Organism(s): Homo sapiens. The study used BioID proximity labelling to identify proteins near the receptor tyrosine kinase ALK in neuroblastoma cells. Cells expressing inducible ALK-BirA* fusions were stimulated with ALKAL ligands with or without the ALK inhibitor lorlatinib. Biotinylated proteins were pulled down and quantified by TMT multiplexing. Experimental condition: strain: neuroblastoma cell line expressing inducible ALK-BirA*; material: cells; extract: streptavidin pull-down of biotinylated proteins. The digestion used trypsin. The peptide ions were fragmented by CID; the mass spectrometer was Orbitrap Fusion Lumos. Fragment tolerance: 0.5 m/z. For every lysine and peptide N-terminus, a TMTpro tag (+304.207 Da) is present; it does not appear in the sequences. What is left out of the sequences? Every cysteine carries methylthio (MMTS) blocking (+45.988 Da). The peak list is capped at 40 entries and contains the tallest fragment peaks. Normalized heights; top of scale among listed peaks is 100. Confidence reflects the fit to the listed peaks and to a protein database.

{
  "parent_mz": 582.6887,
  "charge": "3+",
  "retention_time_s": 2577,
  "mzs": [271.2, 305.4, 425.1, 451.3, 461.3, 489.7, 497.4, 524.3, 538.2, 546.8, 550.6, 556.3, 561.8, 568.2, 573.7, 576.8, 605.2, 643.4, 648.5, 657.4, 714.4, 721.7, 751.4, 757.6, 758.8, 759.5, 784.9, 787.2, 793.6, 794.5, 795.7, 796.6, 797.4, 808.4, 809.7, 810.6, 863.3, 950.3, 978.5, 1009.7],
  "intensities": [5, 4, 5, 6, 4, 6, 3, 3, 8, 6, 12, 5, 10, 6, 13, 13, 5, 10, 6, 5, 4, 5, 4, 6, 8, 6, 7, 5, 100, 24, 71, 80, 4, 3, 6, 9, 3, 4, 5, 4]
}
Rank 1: QKLDDSK (confidence 0.55); else something unlisted (confidence 0.45)
Marked peaks: 451.3 y1+; 538.2 y2+; 657.4 y6++; 978.5 b3+; 489.7 b3++; 576.8 p-H2O+++